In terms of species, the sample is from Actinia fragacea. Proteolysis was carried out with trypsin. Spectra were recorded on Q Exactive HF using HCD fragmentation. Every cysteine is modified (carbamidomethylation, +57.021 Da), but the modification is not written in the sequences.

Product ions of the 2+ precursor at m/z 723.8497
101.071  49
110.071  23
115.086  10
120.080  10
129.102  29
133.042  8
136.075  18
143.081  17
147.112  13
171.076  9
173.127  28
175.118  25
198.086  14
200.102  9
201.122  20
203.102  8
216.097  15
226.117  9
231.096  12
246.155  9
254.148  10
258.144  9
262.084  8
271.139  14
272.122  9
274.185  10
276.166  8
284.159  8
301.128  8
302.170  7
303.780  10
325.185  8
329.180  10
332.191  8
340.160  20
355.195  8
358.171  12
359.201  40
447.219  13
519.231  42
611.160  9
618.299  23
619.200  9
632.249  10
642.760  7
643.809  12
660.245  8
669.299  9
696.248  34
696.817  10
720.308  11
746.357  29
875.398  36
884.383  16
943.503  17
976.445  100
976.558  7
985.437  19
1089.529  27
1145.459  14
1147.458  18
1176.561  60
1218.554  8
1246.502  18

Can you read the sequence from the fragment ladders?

The precursor ion at m/z 723.8497 carries charge 2+, so its neutral mass is 1445.685 Da.

y series, reading in from the C-terminus, initial value water plus a proton (19.018):
y1 175.118: +156.100 = R
y3 359.201: +184.083 = a gap that fits P + S (order open)
y4 519.231: +160.030 = C(+57.02)
y5 618.299: +99.068 = V
y6 746.357: +128.058 = Q
y7 875.398: +129.041 = E
y8 976.445: +101.047 = T
y9 1089.529: +113.084 = L/I
y10 1176.561: +87.032 = S
The gap from the last y ion to the whole peptide (MH+) is 270.13, which corresponds to a gap that fits N + R (order open)

b ladder, starting at 1.007 for a proton, read from the N-terminus:
b2 143.081: +142.074 = a mass that would fit A + A
b3 271.139: +128.058 = Q
b4 358.171: +87.032 = S

That gives <142.074>QSLTEQVC<184.083>R; these steps do not settle the rest. Leu and Ile weigh the same, so both are written L.

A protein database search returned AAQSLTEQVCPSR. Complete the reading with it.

142.074 = AA (calculated 142.074)
184.083 = PS (calculated 184.085)
The peptide's calculated mass is 1445.693 Da.

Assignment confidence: 99%
Fragment assignments: 101.071 immonium Q, 115.086 a2, 133.042 immonium C(cam), 143.081 b2, 173.127 internal SL-CO, 175.118 y1, 198.086 internal QS-H2O, 200.102 internal AQ, 201.122 internal SL, 203.102 internal TE-CO, 216.097 internal QS, 231.096 internal TE, 271.139 b3, 284.159 internal SLT-H2O, 302.170 internal SLT, 329.180 internal QSL, 340.160 b4-H2O, 358.171 b4, 359.201 y3, 519.231 y4, 618.299 y5, 643.809 y11-H2O²⁺, 746.357 y6, 875.398 y7, 976.445 y8, 1089.529 y9, 1176.561 y10